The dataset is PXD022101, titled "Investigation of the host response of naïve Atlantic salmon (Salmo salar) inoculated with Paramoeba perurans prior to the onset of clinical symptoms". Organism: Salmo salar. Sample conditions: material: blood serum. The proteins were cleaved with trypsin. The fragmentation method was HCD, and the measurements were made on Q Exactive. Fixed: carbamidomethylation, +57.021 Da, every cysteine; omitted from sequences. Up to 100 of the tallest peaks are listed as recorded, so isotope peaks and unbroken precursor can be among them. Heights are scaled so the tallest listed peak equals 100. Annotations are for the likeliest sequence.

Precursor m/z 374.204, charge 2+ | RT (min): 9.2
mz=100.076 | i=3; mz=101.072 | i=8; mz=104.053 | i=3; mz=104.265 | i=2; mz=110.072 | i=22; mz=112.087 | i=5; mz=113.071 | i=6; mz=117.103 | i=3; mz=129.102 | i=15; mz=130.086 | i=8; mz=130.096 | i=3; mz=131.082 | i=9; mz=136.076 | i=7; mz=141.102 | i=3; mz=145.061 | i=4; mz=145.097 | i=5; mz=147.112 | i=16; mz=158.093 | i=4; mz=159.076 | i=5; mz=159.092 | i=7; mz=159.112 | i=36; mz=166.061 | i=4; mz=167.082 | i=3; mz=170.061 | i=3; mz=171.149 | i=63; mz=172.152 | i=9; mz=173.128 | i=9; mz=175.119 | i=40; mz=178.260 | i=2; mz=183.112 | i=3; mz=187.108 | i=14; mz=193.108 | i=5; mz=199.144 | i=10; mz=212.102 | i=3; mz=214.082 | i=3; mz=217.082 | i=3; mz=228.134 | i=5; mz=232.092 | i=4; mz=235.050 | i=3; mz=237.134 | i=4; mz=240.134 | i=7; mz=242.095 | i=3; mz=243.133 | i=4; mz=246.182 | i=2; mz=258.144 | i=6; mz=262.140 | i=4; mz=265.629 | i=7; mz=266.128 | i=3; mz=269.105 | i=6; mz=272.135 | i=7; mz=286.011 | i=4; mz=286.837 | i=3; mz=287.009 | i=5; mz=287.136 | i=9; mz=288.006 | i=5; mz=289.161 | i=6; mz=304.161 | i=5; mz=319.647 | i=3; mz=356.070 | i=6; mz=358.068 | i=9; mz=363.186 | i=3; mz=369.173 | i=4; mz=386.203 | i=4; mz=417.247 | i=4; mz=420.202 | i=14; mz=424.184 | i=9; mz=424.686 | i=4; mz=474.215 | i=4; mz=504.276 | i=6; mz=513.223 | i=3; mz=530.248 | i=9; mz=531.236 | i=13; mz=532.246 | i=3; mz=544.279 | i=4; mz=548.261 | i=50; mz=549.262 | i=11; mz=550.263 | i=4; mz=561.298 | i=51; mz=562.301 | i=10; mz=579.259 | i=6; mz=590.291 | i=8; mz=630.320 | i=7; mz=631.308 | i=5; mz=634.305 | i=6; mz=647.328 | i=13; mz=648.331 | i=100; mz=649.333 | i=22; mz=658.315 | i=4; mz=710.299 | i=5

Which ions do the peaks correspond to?
175.119 -> y1 +R; 304.161 -> y2 +E; 417.247 -> y3 +L; 504.276 -> y4 +S; 561.298 -> y5 +G; 648.331 -> y6 +S; 187.108 -> b2 +VS; 158.093 -> y1-NH3; 287.136 -> y2-NH3; 630.320 -> y6-H2O; 631.308 -> y6-NH3; 159.112 -> a2; 214.082 -> SGS-H2O internal; 232.092 -> SGS internal; 240.134 -> GSL-H2O internal; 258.144 -> GSL internal; 112.087 -> immonium R-NH3; 562.301 -> y5 isotope; 649.333 -> y6 isotope

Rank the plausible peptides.
VSGSLER [very strong, 99%]

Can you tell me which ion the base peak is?
It is y6 at m/z 648.331: the last 6 residues (SGSLER), charge 1+.